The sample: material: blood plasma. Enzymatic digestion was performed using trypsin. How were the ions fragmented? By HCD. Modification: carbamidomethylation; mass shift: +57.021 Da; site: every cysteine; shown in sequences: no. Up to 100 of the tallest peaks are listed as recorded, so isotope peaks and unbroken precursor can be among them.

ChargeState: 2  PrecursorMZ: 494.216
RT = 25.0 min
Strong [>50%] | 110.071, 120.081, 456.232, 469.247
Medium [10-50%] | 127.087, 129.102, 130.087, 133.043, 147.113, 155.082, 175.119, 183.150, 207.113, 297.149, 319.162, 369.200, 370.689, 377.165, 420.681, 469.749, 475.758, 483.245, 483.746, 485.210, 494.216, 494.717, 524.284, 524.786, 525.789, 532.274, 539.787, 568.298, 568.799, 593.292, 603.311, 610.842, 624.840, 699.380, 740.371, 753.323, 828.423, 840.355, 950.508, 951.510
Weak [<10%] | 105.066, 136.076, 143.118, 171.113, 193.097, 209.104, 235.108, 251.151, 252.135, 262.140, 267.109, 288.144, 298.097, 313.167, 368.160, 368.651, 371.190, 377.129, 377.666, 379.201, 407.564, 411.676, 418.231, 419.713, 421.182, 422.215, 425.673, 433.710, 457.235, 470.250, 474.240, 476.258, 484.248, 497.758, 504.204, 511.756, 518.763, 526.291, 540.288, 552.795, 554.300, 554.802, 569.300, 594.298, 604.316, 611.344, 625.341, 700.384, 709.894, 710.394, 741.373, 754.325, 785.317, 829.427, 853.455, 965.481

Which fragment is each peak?
  175.119 y1
  369.200 y3
  456.232 y4
  593.292 y5
  297.149 y5(2+)
  753.323 y6
  377.165 y6(2+)
  840.355 y7
  420.681 y7(2+)
  235.108 b2
  288.144 y5-18(2+)
  368.160 y6-18(2+)
  368.651 y6-17(2+)
  411.676 y7-18(2+)
  377.129 b3-18
  207.113 a2
  485.210 precursor-18(2+)
  494.216 precursor(2+)
  298.097 internal-CH
  110.071 immonium H
  120.081 immonium F
  133.043 immonium C(cam)
  377.666 y6(2+) 13C
  421.182 y7(2+) 13C
  457.235 y4 13C
  494.717 precursor(2+) 13C
  594.298 y5 13C
  754.325 y6 13C

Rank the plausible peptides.
FSCHSGHR - 0.99

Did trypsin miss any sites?
None were missed.

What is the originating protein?
Complement factor H (Cfh, P06909), residues 595 to 602.

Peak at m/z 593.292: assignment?
Assignment for m/z 593.292: y5, i.e. the last 5 residues (HSGHR), charge 1+.